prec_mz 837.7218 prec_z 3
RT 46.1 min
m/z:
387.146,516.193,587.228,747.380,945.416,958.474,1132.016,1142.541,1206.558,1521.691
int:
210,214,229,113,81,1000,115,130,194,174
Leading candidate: [Formyl]-SAAEEALQSFSGVTM[Oxidation]PNAEQPFR
P(correct): 0.40
Explained peaks: 747.380 y6; 958.474 y8; 1206.558 y10; 387.146 b4; 516.193 b5; 587.228 b6

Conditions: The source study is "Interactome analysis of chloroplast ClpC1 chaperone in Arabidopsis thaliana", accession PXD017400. The sample analysed here came from Arabidopsis thaliana. Sample conditions: material: rosette leaf, StrepTactin affinity eluate. enzyme=trypsin. MS/MS acquired on Q Exactive.